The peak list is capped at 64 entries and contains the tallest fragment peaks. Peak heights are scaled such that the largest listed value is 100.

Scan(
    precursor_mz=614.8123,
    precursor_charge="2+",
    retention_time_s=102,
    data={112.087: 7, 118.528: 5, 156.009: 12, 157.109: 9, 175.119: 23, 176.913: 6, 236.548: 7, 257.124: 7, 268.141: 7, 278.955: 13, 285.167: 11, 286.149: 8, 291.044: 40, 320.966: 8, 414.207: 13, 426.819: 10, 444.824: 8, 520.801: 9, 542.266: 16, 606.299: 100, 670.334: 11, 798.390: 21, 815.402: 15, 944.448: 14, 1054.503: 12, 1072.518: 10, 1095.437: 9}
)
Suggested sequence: RQEQQQQQR
ID confidence: 99%
PTMs: none
Formula: C47H81N21O18
Calculated monoisotopic mass: 1227.6068 Da
Mass error: +2.6 ppm
Explained intensity: 69%
Bonds covered: 7 of 8
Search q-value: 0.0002
Protein match: Bromodomain-containing protein 4 (BRD4, O60885)
Location: 1282-1290
Organism: Homo sapiens
Observed mass: 1227.610 Da
Stretches of unproven order: none
Fragment ions:
  175.119 y(1)
  815.402 y(6)
  944.448 y(7)
  1072.518 y(8)
  285.167 b(2)
  414.207 b(3)
  542.266 b(4)
  670.334 b(5)
  798.390 b(6)
  1054.503 b(8)
  157.109 y(1)-H2O
  286.149 y(2)-NH3
  268.141 b(2)-NH3
  606.299 prec-NH3++
  257.124 int. QQ
  112.087 imm R-NH3

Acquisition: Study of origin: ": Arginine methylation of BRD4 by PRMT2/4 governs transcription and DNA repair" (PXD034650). The sample was sourced from Homo sapiens. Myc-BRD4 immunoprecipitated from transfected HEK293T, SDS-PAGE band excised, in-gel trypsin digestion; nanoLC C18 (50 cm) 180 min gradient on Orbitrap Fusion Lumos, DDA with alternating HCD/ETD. The sample: strain: HEK293T; material: Myc-BRD4 immunoprecipitate gel band; genotype: overexpression of Myc-BRD4. Protease used: trypsin. How were the spectra acquired? On Orbitrap Fusion Lumos, using HCD.